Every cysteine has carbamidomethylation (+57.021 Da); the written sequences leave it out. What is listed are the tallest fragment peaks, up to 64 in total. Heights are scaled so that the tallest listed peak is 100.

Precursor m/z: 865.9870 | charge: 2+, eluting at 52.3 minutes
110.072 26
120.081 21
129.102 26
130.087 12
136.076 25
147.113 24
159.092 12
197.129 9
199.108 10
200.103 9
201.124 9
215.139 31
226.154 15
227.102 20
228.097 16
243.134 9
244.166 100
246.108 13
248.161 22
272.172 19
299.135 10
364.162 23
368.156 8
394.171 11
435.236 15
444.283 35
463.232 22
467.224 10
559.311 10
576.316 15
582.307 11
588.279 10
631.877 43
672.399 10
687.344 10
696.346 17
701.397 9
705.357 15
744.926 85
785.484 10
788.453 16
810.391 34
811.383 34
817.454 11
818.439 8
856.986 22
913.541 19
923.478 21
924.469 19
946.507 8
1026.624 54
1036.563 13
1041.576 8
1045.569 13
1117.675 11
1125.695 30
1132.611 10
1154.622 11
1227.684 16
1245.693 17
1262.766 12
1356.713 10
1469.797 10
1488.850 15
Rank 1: EIPEHVIQLLDSLPK (99%)
Modifications: none
Formula: C79H131N19O24
Precursor error: -1.1 ppm
Bonds covered: 11 of 14
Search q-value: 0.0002
Specificity: one end was not made by the enzyme
Order taken from the database: E1-I2, P3-E4, S12-L13
Ion assignments: imm. H (110.072) | y1-H2O (129.102) | y1-NH3 (130.087) | y1 (147.113) | int(PE-CO) (199.108) | int(SL) (201.124) | a2 (215.139) | y2-H2O (226.154) | int(PE) (227.102) | b2 (243.134) | y2 (244.166) | int(PEH) (364.162) | y4 (444.283) | int(PEHV) (463.232) | y5 (559.311) | int(PEHVI) (576.316) | b5-H2O (588.279) | y11++ (631.877) | y6 (672.399) | b6-H2O (687.344) | b6 (705.357) | y13++ (744.926) | y7 (785.484) | b7 (818.439) | precursor-H2O++ (856.986) | y8 (913.541) | b8 (946.507) | y9 (1026.624) | b9-H2O (1041.576) | y10 (1125.695) | y11 (1262.766) | b12-H2O (1356.713) | b13-H2O (1469.797) | y13 (1488.850)

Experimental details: Derived from Saccharomyces cerevisiae. Conditions of this sample: material: affinity-purified protein complexes from cell lysate; medium: YPD rich medium; time: grown to OD600 1.0; extract: anti-FLAG or IgG bead affinity purification, on-bead trypsin digest. Proteins were proteolysed with trypsin. Tandem mass spectra were obtained on Q Exactive HF by means of HCD fragmentation.